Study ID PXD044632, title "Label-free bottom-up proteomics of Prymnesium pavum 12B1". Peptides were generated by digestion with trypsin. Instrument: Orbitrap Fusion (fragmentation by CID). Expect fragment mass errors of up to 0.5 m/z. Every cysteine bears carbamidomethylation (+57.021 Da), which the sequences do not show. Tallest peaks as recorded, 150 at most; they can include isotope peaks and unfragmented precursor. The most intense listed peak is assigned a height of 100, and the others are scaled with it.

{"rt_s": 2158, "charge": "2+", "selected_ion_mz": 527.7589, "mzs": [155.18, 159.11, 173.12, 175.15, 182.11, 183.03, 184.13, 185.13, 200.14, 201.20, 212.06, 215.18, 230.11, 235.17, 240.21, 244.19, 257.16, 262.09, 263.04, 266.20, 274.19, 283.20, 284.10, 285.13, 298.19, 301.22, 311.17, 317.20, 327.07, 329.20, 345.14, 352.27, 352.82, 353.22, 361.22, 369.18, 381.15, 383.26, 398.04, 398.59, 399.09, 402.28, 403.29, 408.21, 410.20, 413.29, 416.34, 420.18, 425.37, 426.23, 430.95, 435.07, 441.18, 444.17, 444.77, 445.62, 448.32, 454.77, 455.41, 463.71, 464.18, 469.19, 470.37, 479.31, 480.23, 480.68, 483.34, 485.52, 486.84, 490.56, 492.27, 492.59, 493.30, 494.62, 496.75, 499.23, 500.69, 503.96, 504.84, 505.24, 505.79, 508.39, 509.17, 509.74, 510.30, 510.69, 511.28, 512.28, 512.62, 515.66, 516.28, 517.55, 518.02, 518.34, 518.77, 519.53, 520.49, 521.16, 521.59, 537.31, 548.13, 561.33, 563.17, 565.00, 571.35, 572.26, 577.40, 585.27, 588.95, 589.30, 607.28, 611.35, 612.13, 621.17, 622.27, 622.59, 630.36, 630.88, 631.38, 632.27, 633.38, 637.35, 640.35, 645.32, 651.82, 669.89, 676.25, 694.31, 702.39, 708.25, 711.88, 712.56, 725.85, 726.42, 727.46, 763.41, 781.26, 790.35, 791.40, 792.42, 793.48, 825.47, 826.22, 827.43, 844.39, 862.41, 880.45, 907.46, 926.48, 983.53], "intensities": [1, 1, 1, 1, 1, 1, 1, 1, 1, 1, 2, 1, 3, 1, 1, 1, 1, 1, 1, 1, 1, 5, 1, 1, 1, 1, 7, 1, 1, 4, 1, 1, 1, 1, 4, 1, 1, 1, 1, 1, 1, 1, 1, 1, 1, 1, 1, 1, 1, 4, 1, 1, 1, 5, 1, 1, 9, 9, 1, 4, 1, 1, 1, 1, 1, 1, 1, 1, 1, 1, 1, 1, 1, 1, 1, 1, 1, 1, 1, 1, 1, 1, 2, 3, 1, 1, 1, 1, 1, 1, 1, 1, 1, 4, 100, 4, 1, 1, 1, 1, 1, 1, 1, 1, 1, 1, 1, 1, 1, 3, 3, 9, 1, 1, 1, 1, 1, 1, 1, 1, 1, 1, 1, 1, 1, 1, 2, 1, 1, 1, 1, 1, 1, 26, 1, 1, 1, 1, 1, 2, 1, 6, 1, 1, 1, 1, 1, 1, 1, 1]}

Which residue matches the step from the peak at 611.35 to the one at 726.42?
The distance between the peaks is 115.07, which fits the residue mass of aspartate (D), 115.03.

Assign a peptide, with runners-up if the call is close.
AGTVDYSSVR, probability 99%

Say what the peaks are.
b3-H2O (212.06), b3 (230.11), b4-H2O (311.17), b4 (329.20), y3 (361.22), b5-H2O (426.23), b5 (444.17), y4 (448.32), y8-H2O++ (454.77), y8++ (463.71), p-H2O++ (518.77), b6-H2O (589.30), b6 (607.28), y5 (611.35), y6 (726.42), y6 13C (727.46), y7 (825.47)